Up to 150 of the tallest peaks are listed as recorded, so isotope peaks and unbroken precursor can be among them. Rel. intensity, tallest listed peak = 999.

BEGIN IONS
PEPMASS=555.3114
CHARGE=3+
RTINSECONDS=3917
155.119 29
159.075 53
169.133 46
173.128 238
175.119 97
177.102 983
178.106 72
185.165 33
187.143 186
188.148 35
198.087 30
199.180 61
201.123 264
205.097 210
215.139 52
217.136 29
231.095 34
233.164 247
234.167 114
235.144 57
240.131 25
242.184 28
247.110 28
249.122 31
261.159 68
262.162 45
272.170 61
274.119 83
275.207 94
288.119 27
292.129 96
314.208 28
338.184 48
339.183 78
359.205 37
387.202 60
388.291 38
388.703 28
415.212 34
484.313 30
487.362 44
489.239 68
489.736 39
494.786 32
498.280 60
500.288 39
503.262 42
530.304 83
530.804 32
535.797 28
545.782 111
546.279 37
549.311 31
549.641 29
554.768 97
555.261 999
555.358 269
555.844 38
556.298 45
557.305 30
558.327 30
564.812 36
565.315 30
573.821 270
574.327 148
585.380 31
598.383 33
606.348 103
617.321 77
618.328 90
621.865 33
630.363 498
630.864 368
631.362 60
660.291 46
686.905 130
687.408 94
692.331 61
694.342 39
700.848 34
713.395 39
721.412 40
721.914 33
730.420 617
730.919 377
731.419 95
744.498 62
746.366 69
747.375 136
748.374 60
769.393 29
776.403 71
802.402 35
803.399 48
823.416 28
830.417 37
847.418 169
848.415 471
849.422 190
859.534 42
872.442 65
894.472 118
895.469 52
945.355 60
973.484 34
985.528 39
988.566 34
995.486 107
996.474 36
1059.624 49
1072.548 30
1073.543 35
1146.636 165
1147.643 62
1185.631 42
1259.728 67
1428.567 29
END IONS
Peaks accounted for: 275.207: y2 +KK, 388.291: y3 +L, 487.362: y4 +V, 744.498: y6 +KE, 988.566: y8 +ED, 494.786: y8++, 530.304: y9++ +A, 1146.636: y10 +S, 573.821: y10++, 1259.728: y11 +L, 630.363: y11++, 686.905: y12++ +L, 730.420: y13++ +S, 205.097: b2 +GF, 292.129: b3 +S, 564.812: y10-H2O++, 721.412: y13-H2O++, 274.119: b3-H2O, 387.202: b4-H2O, 500.288: b5-H2O, 177.102: a2, 549.311: parent-H2O+++, 159.075: int SA, 173.128: int SL-CO, 201.123: int SL, 242.184: int LK, 288.119: int SAE, 314.208: int SLL, 178.106: a2 M+1, 530.804: y9++ M+1, 549.641: parent-H2O+++ M+1, 565.315: y10-H2O++ M+1, 574.327: y10++ M+1, 630.864: y11++ M+1, 631.362: y11++ M+2, 687.408: y12++ M+1, 721.914: y13-H2O++ M+1, 730.919: y13++ M+1, 731.419: y13++ M+2, 1147.643: y10 M+1
ID: GFSLLSAEDKEVLKK [99%]
PTMs: none | Chemical formula: C75H126N18O24 | Precursor mass error: -4.1 ppm | Bond coverage: 10 of 14

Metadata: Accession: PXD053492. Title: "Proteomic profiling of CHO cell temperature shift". Sample organism: Cricetulus griseus. Digestion enzyme: trypsin. Instrument: Orbitrap Eclipse (fragmentation by HCD).